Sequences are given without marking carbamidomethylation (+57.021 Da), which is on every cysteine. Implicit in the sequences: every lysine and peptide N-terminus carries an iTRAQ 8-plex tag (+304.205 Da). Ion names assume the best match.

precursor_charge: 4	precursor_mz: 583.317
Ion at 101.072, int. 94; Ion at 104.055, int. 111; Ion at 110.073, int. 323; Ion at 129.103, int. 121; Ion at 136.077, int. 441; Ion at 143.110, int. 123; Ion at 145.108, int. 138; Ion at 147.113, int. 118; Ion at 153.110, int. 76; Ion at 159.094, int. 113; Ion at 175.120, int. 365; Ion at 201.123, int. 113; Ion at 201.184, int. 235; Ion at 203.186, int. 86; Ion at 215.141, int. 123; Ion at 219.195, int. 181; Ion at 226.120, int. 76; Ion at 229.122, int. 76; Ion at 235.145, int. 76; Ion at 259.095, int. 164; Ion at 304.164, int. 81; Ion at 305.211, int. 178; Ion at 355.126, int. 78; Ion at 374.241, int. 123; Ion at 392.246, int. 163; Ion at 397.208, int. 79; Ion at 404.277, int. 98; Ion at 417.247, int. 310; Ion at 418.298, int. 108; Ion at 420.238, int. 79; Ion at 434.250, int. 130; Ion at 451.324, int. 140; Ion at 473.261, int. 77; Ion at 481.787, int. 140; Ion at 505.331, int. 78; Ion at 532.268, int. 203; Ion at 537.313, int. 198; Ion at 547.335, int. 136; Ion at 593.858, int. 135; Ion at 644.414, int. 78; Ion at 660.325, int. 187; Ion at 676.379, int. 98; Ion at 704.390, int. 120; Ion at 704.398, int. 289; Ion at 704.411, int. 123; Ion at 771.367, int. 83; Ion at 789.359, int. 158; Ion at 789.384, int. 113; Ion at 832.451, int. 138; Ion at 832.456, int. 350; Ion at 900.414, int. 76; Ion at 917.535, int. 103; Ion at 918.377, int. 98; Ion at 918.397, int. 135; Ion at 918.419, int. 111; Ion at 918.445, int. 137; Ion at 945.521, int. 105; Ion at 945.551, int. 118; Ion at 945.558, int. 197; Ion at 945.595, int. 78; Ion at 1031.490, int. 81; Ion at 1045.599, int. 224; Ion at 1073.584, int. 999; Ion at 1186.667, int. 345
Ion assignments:
b6	1073.58
y1	175.12
b4	832.46
b7	1186.67
y3	417.25
b3	704.40
a6	1045.60
y4	532.27
b6^2	537.31
y5	660.33
tag ion	305.21
b5	945.55
y6	789.38
y7	918.42
imm. Q	101.07
y6-H2O	771.37
y8	1031.49
y2	304.16
y7-H2O	900.41
Top candidate: RQDQLQLLIEEQDLER (confident)
Formula: C92[13C]7H168N29[15N]O34
Calculated monoisotopic mass: 2329.2544 Da
Matched intensity: 43%
Backbone bonds with an ion: 13 of 15
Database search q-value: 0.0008
Protein match: EH domain binding protein 1 like 1 (EHBP1L1, A0ABI8ALH6)
Position in protein: 1368-1383
Precursor neutral mass: 2329.239 Da
Order taken from the database: R1-D3

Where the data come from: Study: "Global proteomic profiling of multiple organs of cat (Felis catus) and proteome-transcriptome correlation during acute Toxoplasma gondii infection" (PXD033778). Organism of origin: Felis catus. Recorded for this sample: time: 7 days post-infection. The sample was digested using trypsin. Instrument used: TripleTOF 5600.